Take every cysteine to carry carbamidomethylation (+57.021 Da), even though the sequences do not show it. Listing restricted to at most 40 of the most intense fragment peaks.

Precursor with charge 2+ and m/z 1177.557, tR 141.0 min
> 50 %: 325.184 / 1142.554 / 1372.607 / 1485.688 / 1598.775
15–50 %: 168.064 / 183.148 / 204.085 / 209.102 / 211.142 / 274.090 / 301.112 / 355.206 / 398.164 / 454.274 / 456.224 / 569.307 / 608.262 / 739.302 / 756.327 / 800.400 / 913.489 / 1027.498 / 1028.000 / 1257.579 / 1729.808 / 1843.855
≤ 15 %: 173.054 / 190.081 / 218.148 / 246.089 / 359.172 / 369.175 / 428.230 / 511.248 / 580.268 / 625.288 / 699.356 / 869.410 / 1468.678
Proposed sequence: DGQPLNMILDDGGDLTNMVHAK (prob. 99%)
Mods: none
Molecular formula: C98H160N28O35S2
Monoisotopic mass: 2353.1042 Da
Bond coverage: 16 of 21
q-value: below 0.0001
Protein: adenosylhomocysteinase (AHCY, A0A671US62)
Residues: 141-162
Protein's organism: Sparus aurata
Neutral mass: 2353.099 Da
Peak annotations: b2 173.054, int PL-CO 183.148, int HA 209.102, int PL 211.142, y2 218.148, int NM 246.089, b3 301.112, int PLN 325.184, y3 355.206, int LNM 359.172, b4 398.164, y4 454.274, int PLNM 456.224, b5 511.248, int PLNMI 569.307, b6-NH3 608.262, b6 625.288, y6 699.356, b7-NH3 739.302, b7 756.327, y7 800.400, b8 869.410, y8 913.489, y19++ 1027.498, y19++ isotope 1028.000, y11 1142.554, y12 1257.579, y13 1372.607, y14 1485.688, y15 1598.775, y16 1729.808, y17 1843.855

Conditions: Biological source: Sparus aurata. Sample details: material: skin mucus; treatment: hypoxia. Digestion: trypsin. MS instrument: Q Exactive.